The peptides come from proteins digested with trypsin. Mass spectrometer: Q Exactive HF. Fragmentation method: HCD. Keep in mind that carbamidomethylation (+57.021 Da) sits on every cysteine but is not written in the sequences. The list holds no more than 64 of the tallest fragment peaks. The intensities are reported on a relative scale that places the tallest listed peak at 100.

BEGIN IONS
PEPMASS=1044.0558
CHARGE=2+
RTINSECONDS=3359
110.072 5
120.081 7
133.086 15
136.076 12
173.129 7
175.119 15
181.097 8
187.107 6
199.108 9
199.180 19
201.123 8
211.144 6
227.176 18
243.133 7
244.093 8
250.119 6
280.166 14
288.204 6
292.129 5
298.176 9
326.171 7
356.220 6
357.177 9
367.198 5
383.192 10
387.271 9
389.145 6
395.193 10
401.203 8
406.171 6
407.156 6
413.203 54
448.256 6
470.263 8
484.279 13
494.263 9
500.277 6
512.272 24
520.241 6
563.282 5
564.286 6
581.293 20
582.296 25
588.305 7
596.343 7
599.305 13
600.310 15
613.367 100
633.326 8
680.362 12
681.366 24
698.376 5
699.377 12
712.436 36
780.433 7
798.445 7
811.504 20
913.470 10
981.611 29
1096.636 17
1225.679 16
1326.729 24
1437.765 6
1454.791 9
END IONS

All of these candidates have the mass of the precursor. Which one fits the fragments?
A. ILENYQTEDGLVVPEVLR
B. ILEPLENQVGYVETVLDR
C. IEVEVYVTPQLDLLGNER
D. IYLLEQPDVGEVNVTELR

Option A: ILENYQTEDGLVVPEVLR. For the b and y ions, the match counts are 15 for A, 3 for B, 3 for C and 2 for D.

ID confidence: very high
Interpreted peaks: {"y1+": 175.12, "y2+": 288.20, "y3+": 387.27, "y5+": 613.37, "y6+": 712.44, "y7+": 811.50, "y9+": 981.61, "y10+": 1096.64, "y11+": 1225.68, "y12+": 1326.73, "y13+": 1454.79, "b2+": 227.18, "b3+": 356.22, "b4+": 470.26, "b5+": 633.33, "y5-NH3+": 596.34, "y13-NH3+": 1437.77, "a2+": 199.18, "internal LE": 243.13, "internal EN": 244.09, "internal YQ": 292.13, "internal VPE": 326.17, "internal LEN": 357.18, "internal ENY-H2O": 389.15, "internal NYQ": 406.17, "internal ENY": 407.16, "internal LENY": 520.24, "immonium Y": 136.08}